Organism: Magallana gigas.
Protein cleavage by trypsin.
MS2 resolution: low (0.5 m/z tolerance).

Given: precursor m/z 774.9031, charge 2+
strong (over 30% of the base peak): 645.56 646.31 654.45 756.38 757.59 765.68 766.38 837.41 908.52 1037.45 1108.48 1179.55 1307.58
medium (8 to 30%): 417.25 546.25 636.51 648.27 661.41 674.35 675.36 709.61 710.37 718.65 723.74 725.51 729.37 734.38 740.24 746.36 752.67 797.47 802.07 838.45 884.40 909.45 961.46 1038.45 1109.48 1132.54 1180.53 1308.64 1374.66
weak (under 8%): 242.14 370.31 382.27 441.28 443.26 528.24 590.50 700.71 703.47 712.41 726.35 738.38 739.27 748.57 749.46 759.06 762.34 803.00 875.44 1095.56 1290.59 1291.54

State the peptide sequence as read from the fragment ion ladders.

Precursor m/z 774.9031 at 2+ works out to 1547.792 Da neutral mass.

Series: y; read from: C-terminus; start: water plus a proton (19.018):
y? 417.25: +398.23 = residues not identified by this step
y? 546.25: +129.00 = E
y? 674.35: +128.10 = K/Q
y? 837.41: +163.06 = Y
y? 908.52: +71.11 = A
y? 1037.45: +128.93 = E
y? 1108.48: +71.03 = A
y? 1179.55: +71.07 = A
y? 1307.58: +128.03 = K/Q
MH+ minus the last y ion: 241.22 = a gap (could be K/Q + L/I, in either order)

In the b series, reading runs from the N-terminus and begins at a proton (1.007):
b2 242.14: +241.13 = a gap (could be K/Q + L/I, in either order)
b3 370.31: +128.17 = K/Q
b4 441.28: +70.97 = A
b? 712.41: +271.13 = a gap (could be D + R, in either order)
b? 875.44: +163.03 = Y
b? 1132.54: +257.10 = a gap (could be A + W, or E + K/Q, or R + T, in either order)
b? 1374.66: +242.12 = a gap (could be E + L/I, or K/Q + N, in either order)
The last b ion falls 156.13 short of MH+ minus water, which corresponds to R

Sequence with mass gaps: [241.13 Da](K/Q)AAEAY(K/Q)E[242.12 Da]R.

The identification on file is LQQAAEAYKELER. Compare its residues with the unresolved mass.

- LQ: calculated 241.143, observed 241.13
- LE: calculated 242.127, observed 242.12
The whole peptide comes to 1547.794 Da, against 1547.792 measured.

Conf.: 0.99
Peak labels: prec-H2O++ = 765.68, y11++ = 654.45, y7+ = 908.52, y8+ = 1037.45, y10+ = 1179.55, y9+ = 1108.48, y6+ = 837.41, y11+ = 1307.58, y8+ isotope = 1038.45, y9+ isotope = 1109.48, y11+ isotope = 1308.64, y5+ = 674.35, y4+ = 546.25, y12++ = 718.65, y10+ isotope = 1180.53, y7+ isotope = 909.45, y6+ isotope = 838.45, y5+ isotope = 675.36, y3+ = 417.25, b10+ = 1132.54, b12+ = 1374.66, y11-NH3+ = 1290.59, b7+ = 712.41, y10++ = 590.50, b3+ = 370.31, y11-NH3+ isotope = 1291.54, b2+ = 242.14, b4+ = 441.28, b8+ = 875.44, y4-H2O+ = 528.24